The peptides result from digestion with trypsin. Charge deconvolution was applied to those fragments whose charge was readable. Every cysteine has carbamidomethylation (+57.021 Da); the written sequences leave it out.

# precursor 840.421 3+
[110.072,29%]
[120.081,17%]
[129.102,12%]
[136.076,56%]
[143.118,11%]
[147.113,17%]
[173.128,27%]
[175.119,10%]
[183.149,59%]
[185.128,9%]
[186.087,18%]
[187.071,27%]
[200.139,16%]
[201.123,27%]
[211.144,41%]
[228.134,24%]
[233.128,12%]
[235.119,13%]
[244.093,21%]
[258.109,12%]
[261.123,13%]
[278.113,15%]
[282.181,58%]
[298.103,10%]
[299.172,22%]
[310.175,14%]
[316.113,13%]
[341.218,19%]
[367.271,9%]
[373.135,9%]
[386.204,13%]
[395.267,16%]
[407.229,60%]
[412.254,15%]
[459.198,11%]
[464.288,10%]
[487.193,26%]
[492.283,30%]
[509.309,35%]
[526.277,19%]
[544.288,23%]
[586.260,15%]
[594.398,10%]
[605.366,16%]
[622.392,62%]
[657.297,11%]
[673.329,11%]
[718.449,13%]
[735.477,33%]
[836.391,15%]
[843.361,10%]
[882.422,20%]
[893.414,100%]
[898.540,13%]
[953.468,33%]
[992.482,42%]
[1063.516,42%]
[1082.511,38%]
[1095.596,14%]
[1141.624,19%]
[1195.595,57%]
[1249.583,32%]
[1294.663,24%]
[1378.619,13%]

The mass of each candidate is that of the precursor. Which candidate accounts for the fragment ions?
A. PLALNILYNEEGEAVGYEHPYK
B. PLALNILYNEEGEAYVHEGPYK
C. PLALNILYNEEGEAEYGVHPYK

A fits best.

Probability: 99%
Peaks accounted for: 147.113 (y(1)), 310.175 (y(2)), 407.229 (y(3)), 544.288 (y(4)), 673.329 (y(5)), 836.391 (y(6)), 893.414 (y(7)), 992.482 (y(8)), 1063.516 (y(9)), 1249.583 (y(11)), 1378.619 (y(12)), 211.144 (b(2)), 282.181 (b(3)), 395.267 (b(4)), 509.309 (b(5)), 622.392 (b(6)), 735.477 (b(7)), 898.540 (b(8)), 1141.624 (b(10)), 129.102 (y(1)-H2O), 526.277 (y(4)-H2O), 492.283 (b(5)-NH3), 605.366 (b(6)-NH3), 718.449 (b(7)-NH3), 183.149 (a(2)), 367.271 (a(4)), 594.398 (a(6)), 185.128 (internal LA), 187.071 (internal EG), 200.139 (internal LN-CO), 228.134 (internal LN), 233.128 (internal PY-CO), 235.119 (internal HP), 244.093 (internal NE), 258.109 (internal GEA), 261.123 (internal PY), 278.113 (internal YN), 298.103 (internal EEG-H2O), 299.172 (internal ALN), 316.113 (internal EEG), 341.218 (internal LNI), 373.135 (internal NEE), 412.254 (internal LALN), 487.193 (internal GYEH), 110.072 (immonium H), 136.076 (immonium Y)